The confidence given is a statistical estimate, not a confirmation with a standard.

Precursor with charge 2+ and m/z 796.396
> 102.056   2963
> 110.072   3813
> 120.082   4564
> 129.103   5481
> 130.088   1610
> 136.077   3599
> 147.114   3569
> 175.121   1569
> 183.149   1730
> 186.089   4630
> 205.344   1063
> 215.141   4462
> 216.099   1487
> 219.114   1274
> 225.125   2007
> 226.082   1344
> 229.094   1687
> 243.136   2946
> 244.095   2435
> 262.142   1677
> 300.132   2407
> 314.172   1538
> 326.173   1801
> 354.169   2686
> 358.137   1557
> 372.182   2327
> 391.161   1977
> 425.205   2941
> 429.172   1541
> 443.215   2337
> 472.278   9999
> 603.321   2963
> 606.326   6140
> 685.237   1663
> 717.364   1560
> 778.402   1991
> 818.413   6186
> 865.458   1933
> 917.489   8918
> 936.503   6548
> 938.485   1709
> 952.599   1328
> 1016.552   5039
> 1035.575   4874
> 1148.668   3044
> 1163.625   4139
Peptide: ANNEFVVTNMPLDK
Probability: 99%
Mods: none; Chemical formula: C69H110N18O23S; Matched intensity: 56%; Backbone bonds with an ion: 11 of 13; Protein's organism: Saccharomyces cerevisiae; Observed mass: 1590.777 Da; Stretches of unproven order: A1-N2, P11-L12
Peaks accounted for: 102.056 = immonium E, 120.082 = immonium F, 129.103 = y1-H2O, 130.088 = y1-NH3, 147.114 = y1, 186.089 = b2, 216.099 = TN internal, 226.082 = NE-H2O internal, 229.094 = NN internal, 244.095 = NE internal, 262.142 = y2, 300.132 = b3, 326.173 = PLD internal, 358.137 = NNE internal, 391.161 = NEF internal, 429.172 = b4, 472.278 = y4, 603.321 = y5, 717.364 = y6, 818.413 = y7, 917.489 = y8, 1016.552 = y9, 1163.625 = y10

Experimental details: Taxonomy: Saccharomyces cerevisiae. Experimental condition: material: mitochondria; genotype: wild type; method: Orbitrap Exploris 480, DDA positive mode. The proteins were cleaved with trypsin. Fragmentation was done with HCD.